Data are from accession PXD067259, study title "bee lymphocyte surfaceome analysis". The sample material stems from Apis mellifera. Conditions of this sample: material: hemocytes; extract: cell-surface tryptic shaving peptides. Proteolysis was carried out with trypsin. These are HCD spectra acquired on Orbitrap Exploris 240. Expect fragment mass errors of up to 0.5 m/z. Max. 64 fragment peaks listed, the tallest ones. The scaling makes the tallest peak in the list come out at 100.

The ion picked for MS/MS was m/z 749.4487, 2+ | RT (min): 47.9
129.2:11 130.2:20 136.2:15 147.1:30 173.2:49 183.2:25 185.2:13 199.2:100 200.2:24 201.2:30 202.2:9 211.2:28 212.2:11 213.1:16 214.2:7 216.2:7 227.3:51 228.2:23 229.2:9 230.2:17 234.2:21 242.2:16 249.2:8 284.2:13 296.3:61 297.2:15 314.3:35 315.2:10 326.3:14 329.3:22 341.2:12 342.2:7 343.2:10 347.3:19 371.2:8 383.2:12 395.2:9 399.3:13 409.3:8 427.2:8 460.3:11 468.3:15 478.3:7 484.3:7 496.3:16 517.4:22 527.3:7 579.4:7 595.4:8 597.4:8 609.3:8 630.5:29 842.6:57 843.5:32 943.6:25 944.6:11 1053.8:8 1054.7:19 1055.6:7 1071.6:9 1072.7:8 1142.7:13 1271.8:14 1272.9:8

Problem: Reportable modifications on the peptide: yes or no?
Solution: None.

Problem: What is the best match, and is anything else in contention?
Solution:
1. LISIQTPDLGLLSK | 0.99

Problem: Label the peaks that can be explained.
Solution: 147.1 -> y_1, 234.2 -> y_2, 347.3 -> y_3, 460.3 -> y_4, 517.4 -> y_5, 630.5 -> y_6, 842.6 -> y_8, 943.6 -> y_9, 1071.6 -> y_10, 1271.8 -> y_12, 227.3 -> b_2, 314.3 -> b_3, 427.2 -> b_4, 129.2 -> y_1-H2O, 130.2 -> y_1-NH3, 216.2 -> y_2-H2O, 329.3 -> y_3-H2O, 1053.8 -> y_10-H2O, 296.3 -> b_3-H2O, 409.3 -> b_4-H2O, 199.2 -> a_2, 399.3 -> a_4, 843.5 -> y_8 13C, 944.6 -> y_9 13C, 1072.7 -> y_10 13C, 1272.9 -> y_12 13C

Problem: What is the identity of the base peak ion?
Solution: Identity of m/z 199.2: a_2 - the first 2 residues (LI), charge 1+, minus CO.